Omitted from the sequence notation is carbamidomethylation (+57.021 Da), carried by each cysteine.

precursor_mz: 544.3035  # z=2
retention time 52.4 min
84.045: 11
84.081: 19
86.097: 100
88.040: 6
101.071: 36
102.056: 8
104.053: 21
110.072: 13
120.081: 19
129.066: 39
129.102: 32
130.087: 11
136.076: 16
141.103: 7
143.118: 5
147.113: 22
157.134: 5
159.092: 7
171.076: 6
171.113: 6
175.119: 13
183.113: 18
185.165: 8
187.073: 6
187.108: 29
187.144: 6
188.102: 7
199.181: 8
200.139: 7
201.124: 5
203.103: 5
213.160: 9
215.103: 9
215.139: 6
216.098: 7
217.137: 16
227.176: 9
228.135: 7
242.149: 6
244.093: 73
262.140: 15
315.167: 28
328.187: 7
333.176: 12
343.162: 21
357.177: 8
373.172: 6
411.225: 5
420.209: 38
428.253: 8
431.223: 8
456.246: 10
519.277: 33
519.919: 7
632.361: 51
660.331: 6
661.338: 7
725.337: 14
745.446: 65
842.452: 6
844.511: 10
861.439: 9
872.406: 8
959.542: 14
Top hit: GADVLIVSADK (confidence 0.99)
Calculated mass: 1086.5921 Da | Explained intensity: 71% | Bonds covered: 9 of 10 | Measured neutral mass: 1086.592 Da
Peak assignments:
147.113: y1
262.140: y2
333.176: y3
420.209: y4
519.277: y5
632.361: y6
745.446: y7
844.511: y8
959.542: y9
129.066: b2
244.093: b3
343.162: b4
456.246: b5
129.102: y1-H2O
130.087: y1-NH3
315.167: y3-H2O
101.071: a2
216.098: a3
428.253: a5
185.165: int. VL-CO
187.073: int. AD
187.108: int. VS
199.181: int. LI-CO
213.160: int. VL
215.103: int. DV
227.176: int. LI
328.187: int. DVL
373.172: int. VSAD
84.081: imm. K-NH3
86.097: imm. L/I
88.040: imm. D

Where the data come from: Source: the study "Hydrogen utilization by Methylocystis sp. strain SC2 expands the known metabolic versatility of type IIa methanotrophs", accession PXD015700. The sample was sourced from Methylocystis hydrogenophila. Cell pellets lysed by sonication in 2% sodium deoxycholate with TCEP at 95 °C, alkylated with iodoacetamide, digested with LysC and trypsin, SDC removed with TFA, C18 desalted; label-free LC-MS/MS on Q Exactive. Conditions of this sample: strain: SC2; material: cells. Proteolytic enzyme: trypsin. The peptides were measured on Q Exactive.